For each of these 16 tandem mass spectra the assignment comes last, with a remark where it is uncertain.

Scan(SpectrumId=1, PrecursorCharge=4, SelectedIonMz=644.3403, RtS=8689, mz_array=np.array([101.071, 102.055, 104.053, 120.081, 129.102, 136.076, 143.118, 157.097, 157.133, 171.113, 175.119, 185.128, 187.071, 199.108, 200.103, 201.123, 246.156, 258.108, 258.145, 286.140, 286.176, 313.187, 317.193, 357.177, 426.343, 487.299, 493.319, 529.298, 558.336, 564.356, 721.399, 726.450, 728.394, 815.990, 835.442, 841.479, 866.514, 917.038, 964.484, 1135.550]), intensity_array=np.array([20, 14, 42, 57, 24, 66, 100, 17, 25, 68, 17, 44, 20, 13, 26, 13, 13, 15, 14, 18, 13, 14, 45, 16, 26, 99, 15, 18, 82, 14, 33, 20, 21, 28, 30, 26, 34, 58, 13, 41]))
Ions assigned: 101.07: Imm-Q, 102.06: Imm-E, 136.08: Imm-Y, 143.12: a2, 157.13: int. AI-CO, 171.11: b2, 175.12: y1, 185.13: int. AI, 187.07: int. GE, 200.10: int. AQ, 246.16: y2, 258.15: b3, 286.14: int. GEV, 313.19: int. IAQ, 317.19: y3, 357.18: int. GEVA, 487.30: y5, 529.30: b6, 558.34: y6, 721.40: y7, 728.39: b8, 835.44: y8, 841.48: b9, 964.48: y9, 1135.55: y11
Sequence: AVSSAIAQLLGEVAQGNENYAGIAAR selected as M+1
Assignment confidence: fairly high, 90%

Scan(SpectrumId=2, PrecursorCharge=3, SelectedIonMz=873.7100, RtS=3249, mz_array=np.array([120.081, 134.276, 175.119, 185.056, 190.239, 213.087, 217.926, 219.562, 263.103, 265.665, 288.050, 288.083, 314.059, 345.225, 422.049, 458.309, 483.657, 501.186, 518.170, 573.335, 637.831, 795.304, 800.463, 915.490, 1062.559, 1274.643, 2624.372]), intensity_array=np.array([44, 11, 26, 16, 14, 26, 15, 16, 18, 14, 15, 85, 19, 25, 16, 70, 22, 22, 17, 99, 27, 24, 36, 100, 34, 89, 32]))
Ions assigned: 120.08: Imm-F, 175.12: y1, 213.09: int. PD, 263.10: int. DF, 288.08: b3, 345.23: y3, 458.31: y4, 573.34: y5, 800.46: y7, 915.49: y8, 1062.56: y9, 1274.64: y11
Sequence: DGDFDYSTVDDNPDFDNLDIVAR selected as M+1
Assignment confidence: low, 55%
Next best: DGDFDYSTVDDN(deam)PDFDNLDIVAR (very low, 30%)
Either deamidation, or the instrument picked a heavier isotope.

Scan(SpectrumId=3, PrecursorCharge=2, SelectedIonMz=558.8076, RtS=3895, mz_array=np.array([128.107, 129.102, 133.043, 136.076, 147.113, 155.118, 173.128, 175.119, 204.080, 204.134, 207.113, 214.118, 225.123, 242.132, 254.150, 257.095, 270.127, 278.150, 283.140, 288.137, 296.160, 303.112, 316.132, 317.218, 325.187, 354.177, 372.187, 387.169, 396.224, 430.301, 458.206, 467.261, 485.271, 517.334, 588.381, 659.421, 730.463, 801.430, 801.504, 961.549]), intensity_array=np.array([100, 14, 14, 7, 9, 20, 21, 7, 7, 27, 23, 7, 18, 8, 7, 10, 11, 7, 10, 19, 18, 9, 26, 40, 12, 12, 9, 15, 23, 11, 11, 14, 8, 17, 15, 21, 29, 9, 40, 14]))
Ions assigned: 128.11: a1, 129.10: y1-H2O, 133.04: Imm-C(cam), 147.11: y1, 204.13: y2, 214.12: int. AAA, 288.14: a2, 303.11: int. C(cam)AA, 316.13: b2, 317.22: y3, 387.17: b3, 430.30: y4, 458.21: b4, 517.33: y5
Sequence: (ac)-LC(cam)AAAASILGK
Assignment confidence: high, 99%

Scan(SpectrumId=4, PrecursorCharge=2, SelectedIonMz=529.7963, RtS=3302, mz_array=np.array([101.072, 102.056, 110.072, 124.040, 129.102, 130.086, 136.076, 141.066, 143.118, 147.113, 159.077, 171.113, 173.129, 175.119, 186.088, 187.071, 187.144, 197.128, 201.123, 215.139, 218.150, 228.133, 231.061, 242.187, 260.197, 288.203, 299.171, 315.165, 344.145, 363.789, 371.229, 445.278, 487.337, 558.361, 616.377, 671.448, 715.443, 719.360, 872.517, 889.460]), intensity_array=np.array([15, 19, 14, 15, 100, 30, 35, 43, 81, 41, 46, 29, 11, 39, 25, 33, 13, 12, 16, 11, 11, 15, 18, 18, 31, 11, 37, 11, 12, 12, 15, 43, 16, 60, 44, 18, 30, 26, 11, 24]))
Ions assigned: 101.07: Imm-Q, 102.06: Imm-E, 129.10: y1-H2O, 130.09: y1-NH3, 147.11: y1, 159.08: a2, 187.07: b2, 242.19: y2-H2O, 260.20: y2, 299.17: int. LGQ, 315.17: int. NSI, 371.23: y3-NH3, 445.28: y4, 558.36: y5, 671.45: y6, 872.52: y8
Sequence: GENSILGQLK
Assignment confidence: high, 99%

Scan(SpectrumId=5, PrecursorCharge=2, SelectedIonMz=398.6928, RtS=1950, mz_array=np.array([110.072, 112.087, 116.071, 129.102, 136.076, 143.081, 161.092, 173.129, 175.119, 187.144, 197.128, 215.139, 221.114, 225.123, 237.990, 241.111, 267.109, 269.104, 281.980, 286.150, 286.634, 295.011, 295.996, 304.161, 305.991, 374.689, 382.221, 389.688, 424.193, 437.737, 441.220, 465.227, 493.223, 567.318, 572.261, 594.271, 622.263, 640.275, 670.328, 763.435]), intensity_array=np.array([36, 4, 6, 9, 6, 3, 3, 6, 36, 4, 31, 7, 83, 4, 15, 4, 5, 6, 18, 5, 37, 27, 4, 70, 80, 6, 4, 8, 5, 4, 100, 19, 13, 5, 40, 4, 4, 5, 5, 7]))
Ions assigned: 110.07: Imm-H, 112.09: Imm-R-NH3, 175.12: y1, 197.13: a2, 225.12: b2, 241.11: int. MH-CO, 267.11: int. HE, 269.10: int. MH, 286.15: y2-H2O, 286.63: y4(2+), 304.16: y2, 389.69: p-H2O(2+), 424.19: y3-NH3, 441.22: y3, 465.23: a4, 493.22: b4, 572.26: y4, 594.27: a5, 622.26: b5
Sequence: (pyro)-QLMHER
Assignment confidence: fairly high, 95%

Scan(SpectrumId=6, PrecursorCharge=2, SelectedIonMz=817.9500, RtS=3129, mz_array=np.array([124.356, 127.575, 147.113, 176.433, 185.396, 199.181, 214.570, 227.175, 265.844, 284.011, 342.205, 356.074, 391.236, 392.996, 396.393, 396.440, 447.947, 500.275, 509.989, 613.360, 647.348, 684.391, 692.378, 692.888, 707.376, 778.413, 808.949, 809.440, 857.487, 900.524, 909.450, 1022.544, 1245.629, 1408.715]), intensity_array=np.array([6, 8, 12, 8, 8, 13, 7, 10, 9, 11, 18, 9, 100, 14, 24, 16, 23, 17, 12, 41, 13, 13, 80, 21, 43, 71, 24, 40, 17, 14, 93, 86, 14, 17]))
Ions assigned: 147.11: y1, 199.18: a2, 227.18: b2, 342.21: b3, 391.24: y3, 500.28: int. LDTK(ac), 613.36: b5, 647.35: y11(2+), 707.38: y6, 778.41: y7, 808.95: p-H2O(2+), 809.44: p-NH3(2+), 857.49: b7, 909.45: y8, 1022.54: y9, 1408.72: y12
Sequence: LLDTK(ac)LMASTQPFK
Assignment confidence: fairly high, 95%

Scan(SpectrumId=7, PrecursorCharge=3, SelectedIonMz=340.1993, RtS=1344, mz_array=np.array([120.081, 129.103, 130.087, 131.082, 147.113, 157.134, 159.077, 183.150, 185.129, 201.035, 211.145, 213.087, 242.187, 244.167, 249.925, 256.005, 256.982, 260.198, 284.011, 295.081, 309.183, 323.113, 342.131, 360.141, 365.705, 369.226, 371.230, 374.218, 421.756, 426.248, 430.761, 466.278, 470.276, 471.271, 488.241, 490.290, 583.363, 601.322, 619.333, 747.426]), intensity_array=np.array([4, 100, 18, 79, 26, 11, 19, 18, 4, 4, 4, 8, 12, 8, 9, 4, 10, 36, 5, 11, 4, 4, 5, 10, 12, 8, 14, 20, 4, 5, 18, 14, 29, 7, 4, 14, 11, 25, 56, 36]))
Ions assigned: 129.10: y1-H2O, 130.09: y1-NH3, 131.08: a2, 147.11: y1, 157.13: int. AL-CO, 159.08: b2, 185.13: int. AL, 242.19: y2-H2O, 244.17: a3, 260.20: y2, 342.13: int. ETE-H2O, 360.14: int. ETE, 365.71: y6-NH3(2+), 371.23: y3-H2O, 374.22: y6(2+), 421.76: y7-H2O(2+), 430.76: y7(2+), 466.28: y8(2+), 488.24: int. KETE, 490.29: y4, 601.32: y5-H2O, 619.33: y5, 747.43: y6
Sequence: SALKETEIK
Assignment confidence: high, 99%

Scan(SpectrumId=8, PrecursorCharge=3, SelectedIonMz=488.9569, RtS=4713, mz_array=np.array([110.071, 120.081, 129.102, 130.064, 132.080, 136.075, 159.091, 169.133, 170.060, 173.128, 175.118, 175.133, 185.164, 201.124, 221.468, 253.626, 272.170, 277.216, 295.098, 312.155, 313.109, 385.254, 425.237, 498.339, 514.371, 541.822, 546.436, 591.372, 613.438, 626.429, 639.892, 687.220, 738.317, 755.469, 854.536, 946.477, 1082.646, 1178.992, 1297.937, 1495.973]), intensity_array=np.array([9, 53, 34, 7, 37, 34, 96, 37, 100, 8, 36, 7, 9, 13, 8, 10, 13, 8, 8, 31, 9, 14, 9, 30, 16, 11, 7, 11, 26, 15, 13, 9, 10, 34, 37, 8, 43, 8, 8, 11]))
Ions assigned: 159.09: Imm-W, 175.12: y1, 272.17: y2, 312.16: int. PVD, 385.25: y3, 425.24: int. PVDL, 498.34: y4, 541.82: y9(2+), 591.37: y10(2+), 626.43: y5, 639.89: y11(2+), 755.47: y6, 854.54: y7, 1082.65: y9
Sequence: WPVDLVEKLLPR
Assignment confidence: high, 99%

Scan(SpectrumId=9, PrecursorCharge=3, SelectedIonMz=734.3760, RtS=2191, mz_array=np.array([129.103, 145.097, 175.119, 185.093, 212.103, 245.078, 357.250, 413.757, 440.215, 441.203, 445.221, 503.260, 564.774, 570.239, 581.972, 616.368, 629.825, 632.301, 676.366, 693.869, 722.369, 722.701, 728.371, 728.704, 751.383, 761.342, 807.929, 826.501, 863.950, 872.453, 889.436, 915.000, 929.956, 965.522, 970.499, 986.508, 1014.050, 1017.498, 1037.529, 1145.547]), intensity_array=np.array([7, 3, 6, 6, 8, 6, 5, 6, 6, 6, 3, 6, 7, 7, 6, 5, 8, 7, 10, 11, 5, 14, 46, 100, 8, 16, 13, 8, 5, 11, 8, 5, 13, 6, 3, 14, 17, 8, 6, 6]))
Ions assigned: 175.12: y1, 212.10: b2-H2O, 245.08: int. DE, 440.22: b4-H2O, 441.20: b4-NH3, 445.22: y7(2+), 503.26: y4, 564.77: y9-NH3(2+), 570.24: b5-NH3, 629.83: y10(2+), 632.30: y5, 693.87: y11(2+), 728.37: p-H2O(3+), 728.70: p-NH3(3+), 751.38: y12(2+), 761.34: y6, 807.93: y13(2+), 863.95: y14-NH3(2+), 872.45: y14(2+), 889.44: y7, 929.96: y15(2+), 986.51: y16(2+), 1017.50: y8, 1145.55: y9
Sequence: QTLDELDKLQQKEEQAER
Assignment confidence: high, 99%

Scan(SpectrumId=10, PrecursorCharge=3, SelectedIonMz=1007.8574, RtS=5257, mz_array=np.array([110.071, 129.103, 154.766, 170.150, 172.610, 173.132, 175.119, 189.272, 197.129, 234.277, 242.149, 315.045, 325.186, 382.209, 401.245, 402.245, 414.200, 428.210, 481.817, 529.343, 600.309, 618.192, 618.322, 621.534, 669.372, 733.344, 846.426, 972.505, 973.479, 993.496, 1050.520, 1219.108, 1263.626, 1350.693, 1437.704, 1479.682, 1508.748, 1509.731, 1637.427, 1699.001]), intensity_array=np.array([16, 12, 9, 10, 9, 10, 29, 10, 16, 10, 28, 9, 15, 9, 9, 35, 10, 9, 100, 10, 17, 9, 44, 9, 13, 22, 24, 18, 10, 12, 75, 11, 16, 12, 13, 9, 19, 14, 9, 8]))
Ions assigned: 175.12: y1, 242.15: b2, 382.21: b4-H2O, 402.25: y3, 600.31: y5-H2O, 618.32: y5, 733.34: y6, 846.43: y7, 972.51: b10, 993.50: y8, 1050.52: y9, 1263.63: y11, 1437.70: y13, 1508.75: y14
Sequence: LQGTTSVLGDVQLTVASSNVGFIDTDQVR selected as M+1
Assignment confidence: fairly high, 90%

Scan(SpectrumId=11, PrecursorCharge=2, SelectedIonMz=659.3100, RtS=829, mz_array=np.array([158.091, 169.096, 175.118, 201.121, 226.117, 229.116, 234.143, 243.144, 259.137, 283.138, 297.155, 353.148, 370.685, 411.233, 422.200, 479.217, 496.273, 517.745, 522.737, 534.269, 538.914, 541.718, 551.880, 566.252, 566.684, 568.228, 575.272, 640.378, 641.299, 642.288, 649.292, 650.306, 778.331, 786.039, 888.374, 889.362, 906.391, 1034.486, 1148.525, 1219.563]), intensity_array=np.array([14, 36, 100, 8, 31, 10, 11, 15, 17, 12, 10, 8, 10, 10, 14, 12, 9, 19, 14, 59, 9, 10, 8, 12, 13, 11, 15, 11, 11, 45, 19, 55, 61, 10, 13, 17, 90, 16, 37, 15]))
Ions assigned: 158.09: y1-NH3, 169.10: b2, 175.12: y1, 201.12: int. EV-CO, 229.12: int. EV, 243.14: int. NK, 283.14: b3, 411.23: b4, 517.75: y8(2+), 534.27: y4, 566.25: y9-NH3(2+), 649.29: y5, 650.31: p-NH3(2+), 778.33: y6, 888.37: y7-H2O, 889.36: y7-NH3, 906.39: y7, 1034.49: y8, 1148.53: y9, 1219.56: y10
Sequence: PANKQEDEVMR selected as M+1
Assignment confidence: fairly high, 90%

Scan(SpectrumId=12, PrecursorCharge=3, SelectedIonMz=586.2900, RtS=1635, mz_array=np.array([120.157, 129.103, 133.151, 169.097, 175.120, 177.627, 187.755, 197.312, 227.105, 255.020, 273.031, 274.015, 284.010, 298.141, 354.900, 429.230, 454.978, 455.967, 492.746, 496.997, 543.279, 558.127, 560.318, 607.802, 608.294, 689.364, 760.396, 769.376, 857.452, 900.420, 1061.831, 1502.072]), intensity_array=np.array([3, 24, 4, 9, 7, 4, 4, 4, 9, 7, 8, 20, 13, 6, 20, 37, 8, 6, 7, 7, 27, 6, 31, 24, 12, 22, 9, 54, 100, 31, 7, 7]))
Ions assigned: 169.10: int. PA, 175.12: y1, 227.11: int. PE, 298.14: b3-NH3, 429.23: y8(2+), 543.28: b5, 560.32: y5, 607.80: y11(2+), 689.36: y6, 760.40: y7, 769.38: b7, 857.45: y8, 900.42: b8
Sequence: KADLDPEMPAEGKAER
Assignment confidence: fairly high, 90%

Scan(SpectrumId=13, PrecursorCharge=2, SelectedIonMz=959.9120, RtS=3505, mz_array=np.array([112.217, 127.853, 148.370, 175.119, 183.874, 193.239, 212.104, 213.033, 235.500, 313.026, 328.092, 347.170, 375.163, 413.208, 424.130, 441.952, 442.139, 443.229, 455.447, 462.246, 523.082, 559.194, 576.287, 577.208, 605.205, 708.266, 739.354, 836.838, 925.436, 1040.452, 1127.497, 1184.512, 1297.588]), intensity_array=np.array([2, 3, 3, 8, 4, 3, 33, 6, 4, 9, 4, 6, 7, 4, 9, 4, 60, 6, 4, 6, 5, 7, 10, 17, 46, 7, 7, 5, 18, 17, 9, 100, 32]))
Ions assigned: 175.12: y1, 212.10: int. PN, 442.14: b4-NH3, 462.25: y3, 576.29: y4, 605.21: b5-NH3, 739.35: y5, 925.44: y6, 1040.45: y7, 1127.50: y8, 1184.51: y9, 1297.59: y10
Sequence: C(cam)SPNYLGSDWYNTWR
Assignment confidence: high, 99%

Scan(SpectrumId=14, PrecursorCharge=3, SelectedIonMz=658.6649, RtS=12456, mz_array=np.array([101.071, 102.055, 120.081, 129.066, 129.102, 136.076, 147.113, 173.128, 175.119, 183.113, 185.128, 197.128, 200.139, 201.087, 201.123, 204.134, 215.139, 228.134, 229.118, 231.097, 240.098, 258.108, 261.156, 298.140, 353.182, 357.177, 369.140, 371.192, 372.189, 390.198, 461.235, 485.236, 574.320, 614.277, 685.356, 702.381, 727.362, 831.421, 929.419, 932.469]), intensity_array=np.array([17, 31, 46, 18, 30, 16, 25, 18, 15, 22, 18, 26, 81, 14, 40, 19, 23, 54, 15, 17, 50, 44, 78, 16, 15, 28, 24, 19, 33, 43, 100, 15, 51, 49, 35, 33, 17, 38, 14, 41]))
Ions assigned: 101.07: Imm-Q, 102.06: Imm-E, 129.10: y1-H2O, 147.11: y1, 185.13: int. IA, 197.13: int. LT-H2O, 201.09: int. AE, 201.12: a2, 204.13: y2, 215.14: int. LT, 229.12: b2, 231.10: int. TE, 240.10: int. QE-H2O, 258.11: int. QE, 261.16: y3, 353.18: int. QEI-H2O, 357.18: b3, 371.19: int. QEI, 372.19: y4-H2O, 390.20: y4, 461.24: y5, 485.24: b4, 574.32: y6, 614.28: b5, 685.36: y7-NH3, 702.38: y7, 727.36: b6, 831.42: y8, 929.42: b8, 932.47: y9
Sequence: N(deam)LQQEISDLTEQIAEGGK
Assignment confidence: medium, 70%
Next best: NLQ(deam)QEISDLTEQIAEGGK (very low, 25%)
Too few site-determining ions to place the modification firmly.

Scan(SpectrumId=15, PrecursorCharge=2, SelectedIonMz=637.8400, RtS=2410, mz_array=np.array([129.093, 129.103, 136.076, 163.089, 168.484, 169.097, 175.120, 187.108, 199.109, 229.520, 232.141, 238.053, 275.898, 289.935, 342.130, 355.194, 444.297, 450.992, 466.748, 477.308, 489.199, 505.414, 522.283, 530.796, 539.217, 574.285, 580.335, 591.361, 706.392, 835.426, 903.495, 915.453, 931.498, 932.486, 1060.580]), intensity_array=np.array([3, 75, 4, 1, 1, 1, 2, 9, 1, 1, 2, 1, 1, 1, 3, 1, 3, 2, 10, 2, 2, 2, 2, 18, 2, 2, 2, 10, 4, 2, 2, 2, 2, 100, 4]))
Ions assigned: 175.12: y1, 187.11: a2, 232.14: y2, 342.13: int. PEN(deam), 444.30: y4, 466.75: y8(2+), 489.20: int. PEN(deam)F, 522.28: b9(2+), 530.80: y9(2+), 580.34: y10(2+), 591.36: y5, 706.39: y6, 835.43: y7, 915.45: y8-NH3, 932.49: y8, 1060.58: y9
Sequence: DVKPEN(deam)FLVGR
Assignment confidence: high, 99%

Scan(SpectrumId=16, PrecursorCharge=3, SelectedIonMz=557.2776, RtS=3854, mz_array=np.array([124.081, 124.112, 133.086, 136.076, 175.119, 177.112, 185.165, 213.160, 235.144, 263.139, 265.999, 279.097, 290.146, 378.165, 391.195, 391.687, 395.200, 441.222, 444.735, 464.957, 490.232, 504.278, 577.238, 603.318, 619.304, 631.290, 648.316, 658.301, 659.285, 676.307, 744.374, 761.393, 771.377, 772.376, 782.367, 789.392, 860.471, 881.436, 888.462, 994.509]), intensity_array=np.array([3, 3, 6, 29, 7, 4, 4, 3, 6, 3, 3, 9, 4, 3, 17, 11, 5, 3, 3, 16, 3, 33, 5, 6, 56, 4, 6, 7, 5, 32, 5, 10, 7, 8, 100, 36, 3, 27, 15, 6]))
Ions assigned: 136.08: Imm-Y, 175.12: y1, 185.17: int. VL-CO, 213.16: int. VL, 235.14: int. VY-CO, 263.14: int. VY, 279.10: int. YD, 290.15: y2, 378.17: int. VYD, 391.20: y3, 391.69: y6(2+), 441.22: y7(2+), 504.28: y4, 577.24: b5, 619.30: y5, 648.32: a6, 658.30: b6-H2O, 676.31: b6, 761.39: a7, 771.38: b7-H2O, 782.37: y6, 789.39: b7, 860.47: a8, 881.44: y7, 888.46: b8
Sequence: WGEGFVLVYDITDR
Assignment confidence: high, 99%

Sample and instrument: Biological source: Homo sapiens. The digest was prepared with trypsin. The technique used to fragment the peptides was HCD.